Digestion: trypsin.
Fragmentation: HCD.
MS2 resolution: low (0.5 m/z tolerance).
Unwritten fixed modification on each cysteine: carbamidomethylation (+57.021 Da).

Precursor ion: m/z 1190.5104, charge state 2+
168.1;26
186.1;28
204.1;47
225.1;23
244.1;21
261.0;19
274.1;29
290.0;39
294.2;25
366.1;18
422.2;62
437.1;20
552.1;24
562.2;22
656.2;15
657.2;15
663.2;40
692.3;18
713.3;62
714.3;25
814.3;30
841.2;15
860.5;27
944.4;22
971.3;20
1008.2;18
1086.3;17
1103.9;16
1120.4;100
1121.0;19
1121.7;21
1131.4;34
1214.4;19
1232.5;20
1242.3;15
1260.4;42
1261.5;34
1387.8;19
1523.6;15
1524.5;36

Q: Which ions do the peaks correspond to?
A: 274.1 b3+ | 294.2 y2+ | 422.2 y4+ | 562.2 b5+ | 656.2 y6+ | 713.3 y7+ | 714.3 y7+ iso1 | 860.5 y8+ | 944.4 b16++ | 1120.4 y10+ | 1131.4 b10+ | 1232.5 a11+ or y11-NH3+ | 1260.4 b11+ | 1261.5 b11+ iso1

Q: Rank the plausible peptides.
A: GTDKCACSNHEPYFGYAGAFK
Posterior probability: 99%